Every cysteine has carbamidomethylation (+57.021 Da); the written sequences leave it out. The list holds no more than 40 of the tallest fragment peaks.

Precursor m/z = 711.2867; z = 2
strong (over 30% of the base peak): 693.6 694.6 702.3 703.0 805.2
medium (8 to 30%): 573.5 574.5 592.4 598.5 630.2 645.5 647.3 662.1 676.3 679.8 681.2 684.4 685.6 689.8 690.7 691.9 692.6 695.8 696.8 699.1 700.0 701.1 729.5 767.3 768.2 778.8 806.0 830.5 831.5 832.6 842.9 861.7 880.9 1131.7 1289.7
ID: SSGSSWTQM[Oxidation]YGTN - 30%
Neutral mass: 1420.559 Da
Marked peaks: 729.5 (y(6)); 830.5 (y(7)); 592.4 (b(6)); 693.6 (b(7)); 1131.7 (b(10)); 1289.7 (b(12)); 702.3 (prec-H2O++); 831.5 (y(7) isotope)

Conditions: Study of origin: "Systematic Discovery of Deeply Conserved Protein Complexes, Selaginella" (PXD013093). The sample analysed here came from Selaginella moellendorffii. Sample details: run type: fraction series; material: green tissue; extract: native protein extract, size exclusion chromatography; fraction: SEC fraction 30. The peptides come from proteins digested with trypsin. Recorded on Orbitrap Fusion Lumos. Fragments were measured at unit resolution, so match them within 0.5 m/z.